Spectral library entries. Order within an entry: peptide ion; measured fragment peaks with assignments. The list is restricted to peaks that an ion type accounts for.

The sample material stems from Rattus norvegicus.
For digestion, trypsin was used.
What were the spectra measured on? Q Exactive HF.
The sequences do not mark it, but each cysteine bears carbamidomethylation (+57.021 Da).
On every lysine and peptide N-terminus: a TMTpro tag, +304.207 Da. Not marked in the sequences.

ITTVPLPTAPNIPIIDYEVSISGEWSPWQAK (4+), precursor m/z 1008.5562
159.0916=12 immonium W
183.1491=9 PL-CO internal
211.1440=10 PL internal
212.1029=17 PN internal
325.1874=13 PNI internal
418.2985=10 b1+
439.2549=10 PIID internal
451.3199=23 y1+
522.3570=27 y2+
594.3244=13 PTAPNI internal
620.3932=20 b3+
650.4156=19 y3+
701.4520=20 b4-H2O+
719.4623=100 b4+
731.3612=13 PIIDYE internal
816.5151=12 b5+
836.4951=11 y4+
929.5986=72 b6+
933.5475=77 y5+
1020.5797=32 y6+
1198.7368=21 b9+
1206.6593=11 y7+
1479.7552=14 y10+
1522.9158=11 b12+
Match probability: 99%

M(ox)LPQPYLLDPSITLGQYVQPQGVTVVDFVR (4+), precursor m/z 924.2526
120.0808=9 immonium F
136.0758=21 immonium Y
175.1190=7 y1+
226.1188=15 PQ internal
233.1286=18 PY-CO internal
261.1236=12 PY internal
374.2076=9 PYL internal
421.2565=10 y3+
452.2500=9 b1+
565.3341=35 b2+
602.3187=13 PYLLD internal
726.4472=10 b4-CH4SO+
790.4457=90 b4+
835.4674=18 y7+
887.4981=8 b5+
991.5586=19 y9+
1050.5612=19 b6+
1163.6462=12 b7+
1216.6691=100 y11+
1344.7279=18 y12+
1391.7577=18 b9+
1443.7972=12 y13+
1791.9426=9 y16+
Match probability: 99%

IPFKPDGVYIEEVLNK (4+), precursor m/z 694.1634
120.0808=4 immonium F
136.0758=23 immonium Y
243.1341=4 IE internal
259.0926=6 EE internal
270.1086=7 PDG internal
305.2146=9 cleaved tag
369.1770=4 PDGV internal
390.3037=6 a1+
418.2987=31 b1+
451.3202=22 y1+
548.3357=5 y2-NH3+
565.3633=53 y2+
661.4194=8 y3-NH3+
677.4317=6 PFK internal
678.4474=34 y3+
777.5159=7 y4+
1094.7227=90 b4+
1306.8037=20 b6+
1363.8240=37 b7+
1434.8971=16 a8+
1462.8925=100 b8+
1597.9611=9 a9+
1625.9556=89 b9+
1739.0386=21 b10+
1868.0801=24 b11+
1997.1252=37 b12+
Match probability: 99%

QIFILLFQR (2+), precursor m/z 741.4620
120.0808=9 immonium F
175.1189=12 y1+
286.1511=3 y2-NH3+
303.1777=2 y2+
305.2145=3 cleaved tag
374.2440=3 IFI internal
405.2781=3 a1+
433.2198=3 y3-NH3+
433.2730=12 b1+
450.2461=3 y3+
518.3624=2 a2+
546.3574=8 b2+
563.3300=3 y4+
676.4149=4 y5+
693.4257=14 b3+
789.4986=4 y6+
806.5095=18 b4+
919.5942=15 b5+
936.5665=10 y7+
1032.6801=6 b6+
1049.6509=13 y8+
1481.9167=100 parent+
Match probability: 99%